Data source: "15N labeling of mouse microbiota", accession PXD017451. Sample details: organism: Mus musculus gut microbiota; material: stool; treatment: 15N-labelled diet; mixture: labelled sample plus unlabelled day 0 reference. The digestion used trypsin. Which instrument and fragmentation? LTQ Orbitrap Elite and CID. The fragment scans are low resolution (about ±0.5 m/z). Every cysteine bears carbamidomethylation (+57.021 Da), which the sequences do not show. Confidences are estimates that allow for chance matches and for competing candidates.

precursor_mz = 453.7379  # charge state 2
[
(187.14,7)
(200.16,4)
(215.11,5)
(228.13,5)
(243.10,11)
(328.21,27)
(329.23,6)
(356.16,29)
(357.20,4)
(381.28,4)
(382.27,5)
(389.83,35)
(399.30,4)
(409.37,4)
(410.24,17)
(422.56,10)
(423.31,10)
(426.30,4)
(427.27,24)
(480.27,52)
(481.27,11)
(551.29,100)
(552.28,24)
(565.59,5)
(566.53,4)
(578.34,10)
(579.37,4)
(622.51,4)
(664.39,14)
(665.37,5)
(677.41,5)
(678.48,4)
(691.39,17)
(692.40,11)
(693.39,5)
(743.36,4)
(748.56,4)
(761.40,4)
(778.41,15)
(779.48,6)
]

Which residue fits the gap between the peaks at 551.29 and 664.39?
The observed gap, 113.10, agrees with the residue mass of leucine or isoleucine (L/I), 113.08.

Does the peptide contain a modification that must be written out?
No modifications to list.

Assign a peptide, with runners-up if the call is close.
GANIAGFEK
Confidence: firm

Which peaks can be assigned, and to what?
480.27 = y4, 551.29 = y5 +A, 664.39 = y6 +I, 778.41 = y7 +N, 389.83 = y7^2, 243.10 = b3 +GAN, 356.16 = b4 +I, 427.27 = b5 +A, 761.40 = y7-NH3, 409.37 = b5-H2O, 410.24 = b5-NH3, 743.36 = b8-NH3, 215.11 = a3, 328.21 = a4, 399.30 = a5, 357.20 = b4 iso1, 481.27 = y4 iso1, 552.28 = y5 iso1, 665.37 = y6 iso1, 779.48 = y7 iso1

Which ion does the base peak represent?
At m/z 551.29 the ion is y5, which denotes the last 5 residues (AGFEK), charge 1+.

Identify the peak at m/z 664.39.
Identity of m/z 664.39: y6 - the last 6 residues (IAGFEK), charge 1+.

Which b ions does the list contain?
b3, b4 and b5.

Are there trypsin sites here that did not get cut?
Zero missed sites.